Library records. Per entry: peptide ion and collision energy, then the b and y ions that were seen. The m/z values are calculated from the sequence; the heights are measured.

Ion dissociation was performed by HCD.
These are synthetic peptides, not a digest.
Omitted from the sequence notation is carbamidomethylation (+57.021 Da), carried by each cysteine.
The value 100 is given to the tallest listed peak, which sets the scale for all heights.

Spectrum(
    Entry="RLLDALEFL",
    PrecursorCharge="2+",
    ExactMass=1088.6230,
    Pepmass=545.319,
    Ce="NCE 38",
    msms={132.102: (18.3, "y1"), 270.192: (0.9, "b2"), 279.170: (28.5, "y2"), 383.277: (3.3, "b3"), 498.303: (41.2, "b4"), 569.341: (43.3, "b5"), 682.425: (40.5, "b6"), 811.467: (100.0, "b7"), 958.536: (6.6, "b8")}
)

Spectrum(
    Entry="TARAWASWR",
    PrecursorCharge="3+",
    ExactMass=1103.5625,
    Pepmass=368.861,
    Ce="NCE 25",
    msms={165.100: (1.3, "b3^2"), 173.092: (6.6, "b2"), 175.119: (22.7, "y1"), 224.619: (8.9, "y3^2"), 260.137: (2.7, "y4^2"), 293.658: (15.6, "b5^2"), 329.177: (4.8, "b6^2"), 329.193: (5.0, "b3"), 361.198: (27.8, "y2"), 372.693: (1.0, "b7^2"), 400.230: (11.1, "b4"), 448.230: (100.0, "y3"), 466.746: (38.0, "y7^2"), 502.265: (92.9, "y8^2"), 519.267: (58.2, "y4"), 586.310: (27.3, "b5"), 657.347: (10.7, "b6"), 705.347: (2.4, "y5"), 744.379: (1.3, "b7"), 776.384: (3.7, "y6")}
)

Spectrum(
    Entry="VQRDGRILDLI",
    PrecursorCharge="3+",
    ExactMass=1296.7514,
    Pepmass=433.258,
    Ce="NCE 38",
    msms={132.102: (17.3, "y1"), 228.134: (3.1, "b2"), 245.186: (1.0, "y2"), 356.696: (17.0, "b6^2"), 384.235: (1.4, "b3"), 413.238: (4.4, "b7^2"), 469.780: (8.9, "b8^2"), 499.262: (7.3, "b4"), 527.294: (100.0, "b9^2"), 583.836: (1.8, "b10^2")}
)

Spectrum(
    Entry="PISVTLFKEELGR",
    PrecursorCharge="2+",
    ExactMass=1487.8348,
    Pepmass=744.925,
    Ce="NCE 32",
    msms={175.119: (66.6, "y1"), 211.144: (51.6, "b2"), 298.176: (44.5, "b3"), 474.267: (24.5, "y4"), 546.806: (17.1, "y9^2"), 603.310: (35.0, "y5"), 639.856: (80.1, "y11^2"), 696.398: (23.2, "y12^2"), 731.405: (35.1, "y6"), 878.473: (83.3, "y7"), 991.557: (48.8, "y8"), 1092.605: (84.2, "y9"), 1191.673: (22.0, "y10"), 1278.705: (100.0, "y11")}
)

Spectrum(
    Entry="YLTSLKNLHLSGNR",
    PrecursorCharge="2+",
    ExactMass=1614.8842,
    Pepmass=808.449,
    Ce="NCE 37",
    msms={175.119: (22.8, "y1"), 277.155: (47.2, "b2"), 346.183: (13.1, "y3"), 378.202: (17.3, "b3"), 433.215: (38.1, "y4"), 465.234: (5.7, "b4"), 519.794: (8.2, "y9^2"), 546.299: (36.1, "y5"), 576.336: (5.2, "y10^2"), 619.852: (10.6, "y11^2"), 670.376: (12.8, "y12^2"), 683.358: (62.4, "y6"), 726.918: (5.9, "y13^2"), 796.442: (44.4, "y7"), 910.485: (100.0, "y8"), 1038.580: (61.6, "y9"), 1151.664: (25.2, "y10"), 1238.696: (30.2, "y11"), 1339.744: (44.3, "y12")}
)

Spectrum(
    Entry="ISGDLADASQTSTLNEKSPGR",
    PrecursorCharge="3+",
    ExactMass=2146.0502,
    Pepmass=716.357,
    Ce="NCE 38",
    msms={175.119: (37.5, "y1"), 201.123: (57.6, "b2"), 232.140: (9.0, "y2"), 258.145: (11.7, "b3"), 329.193: (100.0, "y3"), 373.172: (57.8, "b4"), 416.225: (99.1, "y4"), 501.272: (8.8, "y9^2"), 544.320: (45.6, "y5"), 544.788: (8.5, "y10^2"), 595.312: (12.9, "y11^2"), 659.341: (8.9, "y12^2"), 673.363: (32.0, "y6"), 702.857: (18.9, "y13^2"), 738.376: (19.2, "y14^2"), 787.406: (70.0, "y7"), 795.890: (20.8, "y15^2"), 831.408: (15.3, "y16^2"), 900.490: (44.6, "y8"), 1001.537: (40.7, "y9"), 1088.569: (80.2, "y10"), 1189.617: (70.0, "y11"), 1317.676: (21.7, "y12"), 1404.708: (32.2, "y13"), 1475.745: (16.3, "y14"), 1590.772: (16.5, "y15"), 1661.809: (7.6, "y16")}
)

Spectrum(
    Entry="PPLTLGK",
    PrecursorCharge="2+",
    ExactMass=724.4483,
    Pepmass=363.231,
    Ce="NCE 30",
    msms={147.113: (15.9, "y1"), 195.113: (3.5, "b2"), 204.134: (21.7, "y2"), 308.197: (4.2, "b3"), 314.705: (55.0, "y6^2"), 317.218: (18.7, "y3"), 409.245: (10.7, "b4"), 418.266: (35.1, "y4"), 522.329: (3.4, "b5"), 531.350: (22.2, "y5"), 579.350: (2.7, "b6"), 628.403: (100.0, "y6")}
)

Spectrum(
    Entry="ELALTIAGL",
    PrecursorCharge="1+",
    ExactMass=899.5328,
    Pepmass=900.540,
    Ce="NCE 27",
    msms={132.102: (1.7, "y1"), 189.123: (2.2, "y2"), 243.134: (8.9, "b2"), 260.160: (17.0, "y3"), 314.171: (46.3, "b3"), 373.245: (11.3, "y4"), 427.255: (37.7, "b4"), 474.292: (28.6, "y5"), 528.303: (100.0, "b5"), 587.376: (12.9, "y6"), 641.387: (52.1, "b6"), 658.413: (4.9, "y7"), 712.424: (47.5, "b7"), 769.445: (29.0, "b8")}
)

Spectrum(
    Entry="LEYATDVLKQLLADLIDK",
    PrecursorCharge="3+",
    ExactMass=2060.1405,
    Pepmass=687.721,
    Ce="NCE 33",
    msms={147.113: (12.9, "y1"), 243.134: (81.4, "b2"), 262.140: (34.4, "y2"), 375.224: (14.0, "y3"), 394.232: (0.9, "y7^2"), 406.197: (9.5, "b3"), 477.234: (1.0, "b4"), 488.308: (21.3, "y4"), 578.850: (8.1, "y10^2"), 603.335: (15.2, "y5"), 635.392: (4.4, "y11^2"), 674.372: (31.0, "y6"), 684.927: (6.2, "y12^2"), 742.440: (8.3, "y13^2"), 787.456: (29.2, "y7"), 792.377: (4.3, "b7"), 792.964: (23.3, "y14^2"), 828.483: (32.5, "y15^2"), 900.540: (20.6, "y8"), 905.461: (1.4, "b8"), 910.014: (100.0, "y16^2"), 974.536: (23.5, "y17^2"), 1028.599: (22.8, "y9"), 1033.556: (5.1, "b9"), 1156.694: (18.7, "y10"), 1161.615: (4.3, "b10"), 1269.778: (14.9, "y11"), 1368.846: (1.6, "y12"), 1483.873: (1.4, "y13")}
)

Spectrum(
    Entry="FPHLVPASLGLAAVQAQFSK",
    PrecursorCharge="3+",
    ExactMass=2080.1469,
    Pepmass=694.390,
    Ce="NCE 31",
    msms={147.113: (10.5, "y1"), 234.145: (23.0, "y2"), 245.128: (1.5, "b2"), 354.687: (1.4, "y6^2"), 381.213: (32.5, "y3"), 382.187: (1.6, "b3"), 404.222: (6.8, "y7^2"), 425.235: (7.4, "b8^2"), 481.777: (9.3, "b9^2"), 495.271: (8.4, "b4"), 509.272: (20.5, "y4"), 510.287: (60.8, "b10^2"), 531.801: (5.1, "y10^2"), 566.829: (24.7, "b11^2"), 580.309: (50.0, "y5"), 594.340: (49.0, "b5"), 602.348: (28.5, "b12^2"), 637.866: (10.2, "b13^2"), 687.401: (1.5, "b14^2"), 708.367: (59.4, "y6"), 762.430: (6.8, "b7"), 807.436: (72.3, "y7"), 849.462: (24.4, "b8"), 878.473: (87.0, "y8"), 949.510: (68.5, "y9"), 962.546: (10.1, "b9"), 1019.567: (100.0, "b10"), 1062.594: (6.6, "y10"), 1119.616: (15.0, "y11"), 1132.651: (10.4, "b11"), 1203.688: (5.3, "b12"), 1274.726: (11.4, "b13")}
)

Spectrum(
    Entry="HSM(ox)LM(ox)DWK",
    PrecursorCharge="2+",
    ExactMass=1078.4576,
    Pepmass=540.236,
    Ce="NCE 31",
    msms={147.113: (27.9, "y1"), 225.098: (26.5, "b2"), 316.630: (1.3, "b5^2"), 333.192: (100.0, "y2"), 372.134: (2.9, "b3"), 374.144: (1.3, "b6^2"), 448.219: (4.5, "y3"), 485.218: (8.7, "b4"), 595.254: (3.6, "y4"), 632.253: (4.9, "b5"), 708.339: (5.3, "y5"), 747.280: (41.0, "b6"), 855.374: (7.2, "y6"), 933.359: (4.9, "b7"), 942.406: (19.8, "y7")}
)

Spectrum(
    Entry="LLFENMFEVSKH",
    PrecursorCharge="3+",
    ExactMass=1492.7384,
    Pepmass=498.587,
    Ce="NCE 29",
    msms={156.077: (45.2, "y1"), 227.175: (25.9, "b2"), 371.204: (9.5, "y3"), 470.272: (11.8, "y4"), 496.237: (14.5, "y8^2"), 560.758: (17.7, "y9^2"), 599.315: (15.1, "y5"), 634.292: (100.0, "y10^2"), 690.834: (33.3, "y11^2"), 746.383: (21.0, "y6"), 877.424: (8.4, "y7"), 991.467: (11.9, "y8"), 1120.509: (7.3, "y9")}
)